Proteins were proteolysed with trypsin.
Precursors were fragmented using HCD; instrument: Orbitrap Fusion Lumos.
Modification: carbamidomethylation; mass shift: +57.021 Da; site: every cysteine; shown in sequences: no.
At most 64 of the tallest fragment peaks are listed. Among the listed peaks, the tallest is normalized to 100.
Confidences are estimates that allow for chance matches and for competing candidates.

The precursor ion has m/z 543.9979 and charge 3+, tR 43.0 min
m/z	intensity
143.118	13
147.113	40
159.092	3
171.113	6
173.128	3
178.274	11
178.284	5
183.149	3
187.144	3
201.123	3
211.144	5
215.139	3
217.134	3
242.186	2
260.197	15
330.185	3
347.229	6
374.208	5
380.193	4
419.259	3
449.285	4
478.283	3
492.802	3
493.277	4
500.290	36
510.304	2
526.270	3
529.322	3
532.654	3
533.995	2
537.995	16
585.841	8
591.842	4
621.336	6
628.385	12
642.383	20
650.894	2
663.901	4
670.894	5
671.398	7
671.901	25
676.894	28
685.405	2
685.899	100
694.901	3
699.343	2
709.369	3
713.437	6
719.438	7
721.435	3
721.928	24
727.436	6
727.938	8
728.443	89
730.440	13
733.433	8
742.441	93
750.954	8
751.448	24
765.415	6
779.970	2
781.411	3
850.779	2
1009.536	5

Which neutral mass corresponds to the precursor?
A neutral mass of 1628.972 Da follows from (m/z − 1.00728) × 3.

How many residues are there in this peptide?
14 residues.

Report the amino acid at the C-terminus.
That is lysine (K).

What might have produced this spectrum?
AVTLRSLRSWLSLK [very high, 99%]

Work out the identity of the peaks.
| m/z | ion |
|---|---|
| 147.11 | y1 |
| 260.20 | y2 |
| 347.23 | y3 |
| 730.44 | y12(2+) |
| 779.97 | y13(2+) |
| 171.11 | b2 |
| 449.29 | b8(2+) |
| 492.80 | b9(2+) |
| 585.84 | b10(2+) |
| 642.38 | b11(2+) |
| 685.90 | b12(2+) |
| 742.44 | b13(2+) |
| 242.19 | y2-H2O |
| 671.40 | y11-NH3(2+) |
| 721.44 | y12-H2O(2+) |
| 721.93 | y12-NH3(2+) |
| 676.89 | b12-H2O(2+) |
| 143.12 | a2 |
| 538.00 | prec-H2O(3+) |
| 173.13 | internal VT-CO |
| 187.14 | internal TL-CO |
| 201.12 | internal VT |
| 215.14 | internal TL |
| 500.29 | internal WLSL |
| 159.09 | imm. W |

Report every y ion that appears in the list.
y1, y2, y3, y12 and y13.

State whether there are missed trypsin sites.
The number of missed sites is 2: after R5 and R8.

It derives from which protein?
Uncharacterized protein KIAA1671 (KIAA1671, Q9BY89, Homo sapiens), residues 756 to 769.